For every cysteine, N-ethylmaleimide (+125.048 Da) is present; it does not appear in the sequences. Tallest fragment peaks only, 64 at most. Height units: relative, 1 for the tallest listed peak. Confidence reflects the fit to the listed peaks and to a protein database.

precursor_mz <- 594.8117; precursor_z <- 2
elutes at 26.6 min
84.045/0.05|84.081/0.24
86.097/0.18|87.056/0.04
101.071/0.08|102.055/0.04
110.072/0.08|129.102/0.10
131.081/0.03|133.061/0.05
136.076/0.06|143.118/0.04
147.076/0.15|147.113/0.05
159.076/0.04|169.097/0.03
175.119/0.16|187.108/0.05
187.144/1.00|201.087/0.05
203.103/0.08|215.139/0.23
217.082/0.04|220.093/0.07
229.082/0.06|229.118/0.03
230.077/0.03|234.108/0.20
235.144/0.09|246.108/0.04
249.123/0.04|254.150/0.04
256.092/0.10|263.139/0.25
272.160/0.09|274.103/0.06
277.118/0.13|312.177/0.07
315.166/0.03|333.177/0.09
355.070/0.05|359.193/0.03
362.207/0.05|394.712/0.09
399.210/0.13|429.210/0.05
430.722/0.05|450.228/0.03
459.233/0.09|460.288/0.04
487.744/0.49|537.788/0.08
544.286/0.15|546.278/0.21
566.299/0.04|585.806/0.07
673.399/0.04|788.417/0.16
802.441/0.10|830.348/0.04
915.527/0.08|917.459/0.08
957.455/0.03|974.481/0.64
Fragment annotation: y1 +R at 175.119, y2 +H at 312.177, y3 +S at 399.210, y4 +F at 546.278, y5 +K(gg) at 788.417, y5^2 at 394.712, y6 +E at 917.459, y6^2 at 459.233, y7 +G at 974.481, y7^2 at 487.744, y8^2 +L at 544.286, b2 +TL at 215.139, b3 +G at 272.160, y6-H2O^2 at 450.228, y7-NH3 at 957.455, b3-H2O at 254.150, a2 at 187.144, p-H2O^2 at 585.806, int. GEK(gg) at 429.210, E-H2O immonium at 84.045, L/I immonium at 86.097, E immonium at 102.055, H immonium at 110.072
Top candidate: TLGEK(gg)FSHR, 0.99
Elemental formula: C51H81N17O16; Calculated mass: 1187.6047 Da; Organism: Caenorhabditis elegans

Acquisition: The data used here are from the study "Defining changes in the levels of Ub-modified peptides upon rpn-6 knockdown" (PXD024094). Sample origin: Caenorhabditis elegans. Study of how proteasome loss changes ubiquitinated peptides in young adult Caenorhabditis elegans. Day-5 adult worms were fed control vector RNAi or rpn-6 RNAi, and diGly-modified peptides were enriched and quantified label-free. Experimental condition: material: whole worms; genotype: wild type; time: day 5 of adulthood; extract: diGly (K-ε-GG) peptide enrichment; treatment: vector RNAi (control). Proteolysis was carried out with trypsin. Run on Q Exactive HF, fragmented with HCD.